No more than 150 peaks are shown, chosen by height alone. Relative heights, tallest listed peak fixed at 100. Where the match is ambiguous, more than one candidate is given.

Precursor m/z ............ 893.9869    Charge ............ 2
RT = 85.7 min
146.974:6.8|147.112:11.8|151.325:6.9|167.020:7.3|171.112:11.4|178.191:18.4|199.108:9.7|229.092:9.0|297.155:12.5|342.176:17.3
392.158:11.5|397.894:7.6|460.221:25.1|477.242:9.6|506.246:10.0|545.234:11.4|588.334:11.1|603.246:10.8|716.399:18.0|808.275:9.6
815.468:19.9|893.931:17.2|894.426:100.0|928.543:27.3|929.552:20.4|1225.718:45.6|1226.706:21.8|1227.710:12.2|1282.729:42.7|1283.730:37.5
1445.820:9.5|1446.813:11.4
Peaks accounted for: y_1 at 147.11; y_5 at 588.33; y_6 at 716.40; y_7 at 815.47; y_8 at 928.54; y_11 at 1225.72; y_12 at 1282.73; y_13 at 1445.82; b_2 at 171.11; b_4 at 342.18; b_6-NH3 at 545.23; int PT at 199.11; int GGN at 229.09; int GGNY at 392.16; y_8 13C at 929.55; y_12 13C at 1283.73; y_13 13C at 1446.81
Best candidate: LGGNYGPTVLVQQEALK (confidence 0.99)
PTMs: none
Chemical formula: C80H131N21O25
Precursor mass error: -1.8 ppm
Bonds covered: 9 of 16
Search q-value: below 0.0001
Protein: Branched-chain-amino-acid aminotransferase, mitochondrial (BCAT2, O15382)
Residues: 230-246

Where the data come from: Sampled organism(s): Homo sapiens. The sample: material: retinal pigment epithelium, organelle-enriched fraction; clinical group: no AMD (Minnesota Grading System stage 1). Peptides were produced with trypsin as the protease. Data acquired on Orbitrap Fusion Lumos.